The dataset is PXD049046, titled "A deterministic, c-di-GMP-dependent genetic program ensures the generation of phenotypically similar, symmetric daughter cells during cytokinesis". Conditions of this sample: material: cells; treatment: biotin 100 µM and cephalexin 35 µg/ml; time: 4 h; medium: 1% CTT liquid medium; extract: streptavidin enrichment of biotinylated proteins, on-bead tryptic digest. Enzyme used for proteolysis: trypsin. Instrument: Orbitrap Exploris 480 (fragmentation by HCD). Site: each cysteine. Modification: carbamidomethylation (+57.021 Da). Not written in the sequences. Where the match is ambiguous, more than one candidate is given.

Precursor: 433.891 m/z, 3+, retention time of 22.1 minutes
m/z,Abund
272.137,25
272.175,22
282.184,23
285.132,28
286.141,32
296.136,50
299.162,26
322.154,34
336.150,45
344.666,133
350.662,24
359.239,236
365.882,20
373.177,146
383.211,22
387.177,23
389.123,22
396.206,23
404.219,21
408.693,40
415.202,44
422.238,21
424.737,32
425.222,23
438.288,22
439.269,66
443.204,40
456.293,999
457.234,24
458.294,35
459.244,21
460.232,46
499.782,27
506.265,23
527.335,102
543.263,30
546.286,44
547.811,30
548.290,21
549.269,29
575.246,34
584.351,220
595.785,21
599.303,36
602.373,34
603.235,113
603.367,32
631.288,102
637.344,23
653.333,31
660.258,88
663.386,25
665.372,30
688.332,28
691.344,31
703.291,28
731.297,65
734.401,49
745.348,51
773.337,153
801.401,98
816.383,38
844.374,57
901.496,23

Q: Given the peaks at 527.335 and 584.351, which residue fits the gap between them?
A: It works out to 57.016, which fits glycine (G) (residue mass 57.021).

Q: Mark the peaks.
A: y4 456.293 | y3 359.239 | y6 584.351 | b7 773.337 | b5 603.235 | y5 527.335 | y4-NH3 439.269 | b8 844.374 | a7 745.348 | b3 296.136 | b4 443.204 | a8 816.383 | int. HF 285.132 | b7 2+ 387.177 | int. APL 282.184

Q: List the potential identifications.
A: GTHFCLGAPLAR [0.99]

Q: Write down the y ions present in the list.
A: y3, y4, y5 and y6.

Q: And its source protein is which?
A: Cytochrome (BHS09_36550, A0AAE6KW12), residues 372 to 383; it is shared, with other genes numbering 1.

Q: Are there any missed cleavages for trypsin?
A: No.

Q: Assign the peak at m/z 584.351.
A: The ion observed at m/z 584.351 is y6. It represents the last 6 residues (GAPLAR), charge 1+.